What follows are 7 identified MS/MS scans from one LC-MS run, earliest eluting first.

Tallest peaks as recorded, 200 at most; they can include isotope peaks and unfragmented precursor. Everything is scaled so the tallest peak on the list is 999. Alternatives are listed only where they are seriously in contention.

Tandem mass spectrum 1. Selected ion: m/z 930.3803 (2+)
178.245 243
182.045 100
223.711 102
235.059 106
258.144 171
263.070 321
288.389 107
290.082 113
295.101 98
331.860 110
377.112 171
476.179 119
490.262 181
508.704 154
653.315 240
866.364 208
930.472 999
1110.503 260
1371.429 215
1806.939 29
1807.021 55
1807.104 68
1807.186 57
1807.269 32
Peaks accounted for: 490.262 = y4+, 653.315 = y5+, 1110.503 = y10+, 263.070 = b2+, 377.112 = b3+, 476.179 = b4+, 258.144 = y2-NH3+
Ranked matches:
- DM(+15.99)NVNC(+57.02)GDGIDYSQQK - probable
Error: -0.1 ppm
Bond coverage: 6 of 15

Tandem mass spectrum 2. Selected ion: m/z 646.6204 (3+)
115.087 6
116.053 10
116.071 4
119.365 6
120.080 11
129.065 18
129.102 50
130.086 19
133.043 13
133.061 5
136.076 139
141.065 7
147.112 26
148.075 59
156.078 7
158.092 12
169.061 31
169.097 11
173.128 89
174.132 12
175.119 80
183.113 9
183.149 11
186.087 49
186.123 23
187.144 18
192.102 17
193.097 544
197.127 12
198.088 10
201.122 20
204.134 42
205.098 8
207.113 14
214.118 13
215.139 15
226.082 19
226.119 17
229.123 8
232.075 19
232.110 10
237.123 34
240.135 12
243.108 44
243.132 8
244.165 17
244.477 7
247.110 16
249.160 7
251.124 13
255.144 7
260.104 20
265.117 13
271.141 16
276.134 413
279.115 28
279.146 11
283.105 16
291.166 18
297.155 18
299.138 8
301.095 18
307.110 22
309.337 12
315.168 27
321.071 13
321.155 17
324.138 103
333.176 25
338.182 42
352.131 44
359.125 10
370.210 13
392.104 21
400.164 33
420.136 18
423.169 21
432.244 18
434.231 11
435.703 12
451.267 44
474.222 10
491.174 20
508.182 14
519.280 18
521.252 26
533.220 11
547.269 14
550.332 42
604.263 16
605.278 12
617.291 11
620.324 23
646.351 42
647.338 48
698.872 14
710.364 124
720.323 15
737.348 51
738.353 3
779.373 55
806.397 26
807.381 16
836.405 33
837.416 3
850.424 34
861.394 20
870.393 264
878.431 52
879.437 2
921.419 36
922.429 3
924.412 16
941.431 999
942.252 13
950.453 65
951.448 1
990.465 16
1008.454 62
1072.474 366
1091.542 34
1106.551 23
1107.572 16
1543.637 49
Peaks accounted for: 175.119 = y1+, 521.252 = y4+, 620.324 = y5+, 806.397 = y6+, 921.419 = y7+, 1008.454 = y8+, 265.117 = b2+, 158.092 = y1-NH3+, 990.465 = y8-H2O+, 1543.637 = y13-NH3+, 247.110 = b2-H2O+, 604.263 = b5-NH3+, 237.123 = a2+, 133.043 = immonium C(cam), 136.076 = immonium Y, 922.429 = y7+ M+1
Ranked matches:
- YTIQDDGHSDWVSC(+57.02)VR - probable
Error: +1.0 ppm
Bond coverage: 7 of 15

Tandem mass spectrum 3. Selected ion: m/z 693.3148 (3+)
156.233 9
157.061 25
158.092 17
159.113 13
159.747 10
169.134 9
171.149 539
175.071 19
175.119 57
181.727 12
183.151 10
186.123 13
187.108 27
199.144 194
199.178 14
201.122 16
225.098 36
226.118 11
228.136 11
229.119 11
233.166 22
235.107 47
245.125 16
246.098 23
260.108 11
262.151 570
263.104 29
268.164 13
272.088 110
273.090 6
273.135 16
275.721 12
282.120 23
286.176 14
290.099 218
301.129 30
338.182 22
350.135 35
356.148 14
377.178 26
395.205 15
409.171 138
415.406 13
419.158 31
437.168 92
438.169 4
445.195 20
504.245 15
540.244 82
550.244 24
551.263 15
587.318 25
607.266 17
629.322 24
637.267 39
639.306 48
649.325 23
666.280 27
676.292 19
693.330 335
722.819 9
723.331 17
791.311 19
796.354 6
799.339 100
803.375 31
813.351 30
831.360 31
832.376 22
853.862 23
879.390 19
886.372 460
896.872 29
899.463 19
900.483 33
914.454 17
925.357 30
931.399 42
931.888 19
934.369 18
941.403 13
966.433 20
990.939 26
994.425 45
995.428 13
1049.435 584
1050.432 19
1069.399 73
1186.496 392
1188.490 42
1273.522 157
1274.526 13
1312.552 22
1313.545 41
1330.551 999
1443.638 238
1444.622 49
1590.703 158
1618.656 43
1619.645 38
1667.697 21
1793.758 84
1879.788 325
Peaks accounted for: 175.119 = y1+, 262.151 = y2+, 377.178 = y3+, 540.244 = y4+, 639.306 = y5+, 799.339 = y6+, 886.372 = y7+, 1049.435 = y8+, 1186.496 = y9+, 1273.522 = y10+, 637.267 = y10++, 1330.551 = y11+, 1443.638 = y12+, 1590.703 = y13+, 1879.788 = y16+, 199.144 = b2+, 286.176 = b3+, 158.092 = y1-NH3+, 245.125 = y2-NH3+, 931.399 = y16-H2O++, 931.888 = y16-NH3++, 268.164 = b3-H2O+, 171.149 = a2+, 157.061 = int. SS-H2O, 159.113 = int. VS-CO, 175.071 = int. SS, 187.108 = int. VS, 225.098 = int. SH, 235.107 = int. DF-CO, 260.108 = int. C(+57.02)V, 263.104 = int. DF, 272.088 = int. SSD-H2O, 273.135 = int. HY-CO, 282.120 = int. GSH, 290.099 = int. SSD, 301.129 = int. HY, 350.135 = int. SDF, 395.205 = int. IGSH, 437.168 = int. SSDF, 273.090 = int. SSD-H2O M+1, 438.169 = int. SSDF M+1, 1050.432 = y8+ M+1, 1274.526 = y10+ M+1
Ranked matches:
- VVSSDFIGSHYSC(+57.02)VYDSR - confident
Error: +0.7 ppm
Bond coverage: 15 of 17

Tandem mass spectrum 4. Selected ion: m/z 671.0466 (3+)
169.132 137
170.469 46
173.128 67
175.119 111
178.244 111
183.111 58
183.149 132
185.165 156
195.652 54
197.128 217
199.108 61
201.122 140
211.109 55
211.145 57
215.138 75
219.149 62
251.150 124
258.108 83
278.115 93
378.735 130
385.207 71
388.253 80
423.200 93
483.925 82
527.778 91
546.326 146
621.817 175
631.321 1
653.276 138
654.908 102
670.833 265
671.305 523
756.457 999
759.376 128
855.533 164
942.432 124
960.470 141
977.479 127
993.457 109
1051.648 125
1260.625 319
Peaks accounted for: 388.253 = y3+, 546.326 = y5+, 756.457 = y7+, 378.735 = y7++, 855.533 = y8+, 1051.648 = y10+, 960.470 = b10+, 219.149 = a2+, 258.108 = int. AEG
Ranked matches:
- FVQGTVAEGAPVVPISAQLK - probable
Error: +1.5 ppm
Bond coverage: 5 of 19

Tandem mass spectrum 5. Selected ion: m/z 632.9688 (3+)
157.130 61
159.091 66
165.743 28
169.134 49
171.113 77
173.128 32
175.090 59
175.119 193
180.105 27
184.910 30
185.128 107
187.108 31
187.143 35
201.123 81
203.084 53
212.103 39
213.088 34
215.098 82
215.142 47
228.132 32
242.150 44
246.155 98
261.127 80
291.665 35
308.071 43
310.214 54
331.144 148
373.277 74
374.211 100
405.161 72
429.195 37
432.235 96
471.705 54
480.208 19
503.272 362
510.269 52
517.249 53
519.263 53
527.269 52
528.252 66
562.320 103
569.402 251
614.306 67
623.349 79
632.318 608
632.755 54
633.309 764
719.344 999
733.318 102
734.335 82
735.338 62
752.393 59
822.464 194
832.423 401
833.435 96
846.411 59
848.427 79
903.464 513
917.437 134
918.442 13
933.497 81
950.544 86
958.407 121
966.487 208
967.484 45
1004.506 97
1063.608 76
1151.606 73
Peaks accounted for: 175.119 = y1+, 246.155 = y2+, 432.235 = y3+, 503.272 = y4+, 719.344 = y6+, 832.423 = y7+, 903.464 = y8+, 1004.506 = y9+, 171.113 = b2+, 331.144 = b3+, 614.306 = y5-H2O+, 173.128 = int. LS-CO, 185.128 = int. AI, 201.123 = int. LS, 261.127 = int. M(+15.99)L, 308.071 = int. C(+57.02)M(+15.99), 159.091 = immonium W
Ranked matches:
- AVC(+57.02)M(+15.99)LSNTTAISEAWAR - confident
Error: -1.3 ppm
Bond coverage: 10 of 16

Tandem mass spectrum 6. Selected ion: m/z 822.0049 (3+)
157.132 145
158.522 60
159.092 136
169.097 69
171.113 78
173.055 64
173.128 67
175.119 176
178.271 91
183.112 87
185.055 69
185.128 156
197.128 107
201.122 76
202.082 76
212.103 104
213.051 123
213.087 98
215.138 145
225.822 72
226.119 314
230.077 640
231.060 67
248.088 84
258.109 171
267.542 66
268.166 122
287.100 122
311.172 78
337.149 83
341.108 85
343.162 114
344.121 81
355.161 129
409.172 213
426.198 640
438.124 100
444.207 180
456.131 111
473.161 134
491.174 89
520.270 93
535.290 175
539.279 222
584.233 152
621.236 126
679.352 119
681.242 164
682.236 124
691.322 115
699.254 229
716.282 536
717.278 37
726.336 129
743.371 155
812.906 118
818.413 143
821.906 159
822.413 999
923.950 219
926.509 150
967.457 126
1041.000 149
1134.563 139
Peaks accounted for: 248.088 = y2+, 491.174 = y5+, 716.282 = y7+, 230.077 = b2+, 343.162 = b3+, 444.207 = b4+, 743.371 = b6+, 231.060 = y2-NH3+, 287.100 = y3-H2O+, 344.121 = y4-H2O+, 473.161 = y5-H2O+, 699.254 = y7-NH3+, 213.051 = b2-NH3+, 426.198 = b4-H2O+, 539.279 = b5-H2O+, 726.336 = b6-NH3+, 202.082 = a2+, 173.055 = int. GD, 197.128 = int. LT-H2O, 215.138 = int. LT, 226.119 = int. PQ, 258.109 = int. QE, 337.149 = int. EPQ-H2O, 355.161 = int. EPQ, 584.233 = int. PQEGGD, 159.092 = immonium W
Ranked matches:
- DNLTLWTSDTQGDGDEPQEGGDN - probable
Error: -0.7 ppm
Bond coverage: 7 of 22

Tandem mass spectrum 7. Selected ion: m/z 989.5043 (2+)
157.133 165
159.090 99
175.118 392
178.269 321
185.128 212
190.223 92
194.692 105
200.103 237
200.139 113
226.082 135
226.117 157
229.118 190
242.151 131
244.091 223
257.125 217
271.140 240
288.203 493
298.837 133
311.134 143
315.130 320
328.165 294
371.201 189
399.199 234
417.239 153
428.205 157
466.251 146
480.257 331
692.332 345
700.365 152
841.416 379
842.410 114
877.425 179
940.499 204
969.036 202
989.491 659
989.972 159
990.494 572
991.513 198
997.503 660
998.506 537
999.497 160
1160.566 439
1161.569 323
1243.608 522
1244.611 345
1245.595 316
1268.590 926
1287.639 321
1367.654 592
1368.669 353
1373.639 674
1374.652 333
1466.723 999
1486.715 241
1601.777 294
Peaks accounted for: 175.118 = y1+, 480.257 = y4+, 692.332 = y6+, 877.425 = y8+, 1268.590 = y11+, 1367.654 = y12+, 1466.723 = y13+, 257.125 = b3+, 328.165 = b4+, 399.199 = b5+, 311.134 = b4-NH3+, 371.201 = a5+, 271.140 = int. AQA, 1368.669 = y12+ M+1
Ranked matches:
- GAQAAIVVYDIANPDTFGR - confident
Error: -0.8 ppm
Bond coverage: 10 of 18

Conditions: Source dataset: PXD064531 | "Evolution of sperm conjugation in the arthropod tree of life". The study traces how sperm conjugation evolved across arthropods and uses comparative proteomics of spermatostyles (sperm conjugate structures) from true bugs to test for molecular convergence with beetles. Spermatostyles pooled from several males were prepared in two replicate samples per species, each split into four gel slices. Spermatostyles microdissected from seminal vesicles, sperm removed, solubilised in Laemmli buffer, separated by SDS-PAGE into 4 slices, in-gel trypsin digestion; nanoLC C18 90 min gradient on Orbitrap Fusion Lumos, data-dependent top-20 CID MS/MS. Experimental condition: organism: Cuerna striata; material: spermatostyles (pooled from several males); extract: SDS-PAGE gel slice, in-gel tryptic digest; fraction: gel slice 3. Proteolysis: trypsin. Tandem mass spectra were obtained on Orbitrap Fusion Lumos.